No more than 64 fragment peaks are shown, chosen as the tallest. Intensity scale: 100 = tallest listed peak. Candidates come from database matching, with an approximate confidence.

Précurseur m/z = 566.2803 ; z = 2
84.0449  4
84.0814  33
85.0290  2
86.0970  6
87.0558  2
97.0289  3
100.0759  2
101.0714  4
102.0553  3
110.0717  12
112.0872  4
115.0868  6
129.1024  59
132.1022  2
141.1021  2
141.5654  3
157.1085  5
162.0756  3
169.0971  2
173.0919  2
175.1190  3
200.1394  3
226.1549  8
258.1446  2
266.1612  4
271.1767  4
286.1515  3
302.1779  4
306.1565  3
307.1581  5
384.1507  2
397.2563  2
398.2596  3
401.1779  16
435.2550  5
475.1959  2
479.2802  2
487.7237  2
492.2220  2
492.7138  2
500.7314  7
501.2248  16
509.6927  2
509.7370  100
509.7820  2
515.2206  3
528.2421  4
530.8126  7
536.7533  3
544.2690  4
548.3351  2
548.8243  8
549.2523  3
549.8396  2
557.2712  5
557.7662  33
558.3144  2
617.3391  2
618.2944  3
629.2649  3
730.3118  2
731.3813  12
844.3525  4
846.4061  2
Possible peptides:
  REDNNTNRL 0.99
PTMs: none
Chemical formula: C43H74N18O18
Calculated monoisotopic mass: 1130.5428 Da
Precursor mass error: +2.8 ppm
Backbone bonds with an ion: 7 of 8
Protein match: Guanine nucleotide-binding protein G(olf) subunit alpha (GNAL, P38405)
Residues: 245-253
Organism: Homo sapiens
Labelled peaks:
132.1022 → y1
617.3391 → y5
731.3813 → y6
846.4061 → y7
286.1515 → b2
401.1779 → b3
515.2206 → b4
629.2649 → b5
730.3118 → b6
844.3525 → b7
500.7314 → b8²⁺
271.1767 → y2-NH3
384.1507 → b3-NH3
492.2220 → b8-NH3²⁺
557.2712 → precursor-H2O²⁺
557.7662 → precursor-NH3²⁺
84.0449 → immonium E-H2O
86.0970 → immonium L/I
87.0558 → immonium N
102.0553 → immonium E
112.0872 → immonium R-NH3

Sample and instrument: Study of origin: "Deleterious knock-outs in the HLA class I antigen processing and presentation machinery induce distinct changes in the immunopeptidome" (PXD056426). The material is from Homo sapiens. Sample details: strain: HAP1; material: cultured cells; extract: HLA class I immunopeptides (W6/32 immunoprecipitation). Protease: none. MS2 spectra: HCD, acquired on Q Exactive HF.